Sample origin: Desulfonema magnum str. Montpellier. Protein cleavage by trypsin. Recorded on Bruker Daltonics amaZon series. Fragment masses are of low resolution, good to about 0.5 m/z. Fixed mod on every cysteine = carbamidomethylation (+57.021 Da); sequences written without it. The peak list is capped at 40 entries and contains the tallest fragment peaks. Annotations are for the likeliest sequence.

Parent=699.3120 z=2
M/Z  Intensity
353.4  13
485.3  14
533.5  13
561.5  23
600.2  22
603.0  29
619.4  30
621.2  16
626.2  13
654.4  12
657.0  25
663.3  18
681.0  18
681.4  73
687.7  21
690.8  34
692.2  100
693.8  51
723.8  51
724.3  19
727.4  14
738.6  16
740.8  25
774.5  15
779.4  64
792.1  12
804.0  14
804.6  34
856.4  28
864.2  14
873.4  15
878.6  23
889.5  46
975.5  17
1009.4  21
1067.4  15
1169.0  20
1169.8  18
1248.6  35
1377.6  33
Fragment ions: 779.4 (y6+), 878.6 (y7+), 1009.4 (y8+), 619.4 (b5+ or y5+)
Leading candidate: NCNMVCPEVFK
Certainty: 0.90
Alternative assignments: none in contention
Mods: only the fixed ones; Formula: C58H92N16O18S3; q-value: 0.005; From protein: 4Fe-4S ferredoxin iron-sulfur binding domain protein (dnm_083030, A0A975BVN6); Taxon: Desulfonema magnum; Stretches of unproven order: N1-N3, C6-K11